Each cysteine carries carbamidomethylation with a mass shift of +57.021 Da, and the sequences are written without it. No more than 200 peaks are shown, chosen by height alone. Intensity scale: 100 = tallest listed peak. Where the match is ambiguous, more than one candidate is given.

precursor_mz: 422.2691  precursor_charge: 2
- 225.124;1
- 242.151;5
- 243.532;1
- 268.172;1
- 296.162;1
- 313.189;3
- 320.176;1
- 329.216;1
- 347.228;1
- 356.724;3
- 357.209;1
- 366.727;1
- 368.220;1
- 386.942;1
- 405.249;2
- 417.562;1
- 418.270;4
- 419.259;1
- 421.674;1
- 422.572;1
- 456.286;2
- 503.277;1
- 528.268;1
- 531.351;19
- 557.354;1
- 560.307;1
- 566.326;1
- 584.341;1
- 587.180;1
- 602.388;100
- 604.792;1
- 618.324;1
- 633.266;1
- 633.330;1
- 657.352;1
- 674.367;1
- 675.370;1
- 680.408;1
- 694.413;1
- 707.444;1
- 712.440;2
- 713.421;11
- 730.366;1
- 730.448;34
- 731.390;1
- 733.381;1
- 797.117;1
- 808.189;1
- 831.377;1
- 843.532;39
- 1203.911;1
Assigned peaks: 347.228 is y2, 418.270 is y3, 531.351 is y4, 602.388 is y5, 730.448 is y6, 242.151 is b2, 313.189 is b3, 329.216 is y2-H2O, 713.421 is y6-NH3, 225.124 is b2-NH3, 296.162 is b3-NH3, 843.532 is precursor, 456.286 is int. AIAK[+72.0211]
Leading candidate: IQAIAK[+72.0211]K
Assignment confidence: likely, 70%
Runners-up: something else [unlikely, 30%]

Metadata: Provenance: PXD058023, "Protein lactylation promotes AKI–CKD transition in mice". Sample species: Mus musculus. Sample details: material: kidney. Digestion protease: trypsin. The measurements were made on timsTOF Pro. Processing: isotope clusters collapsed and converted to charge 1; other peaks left as measured.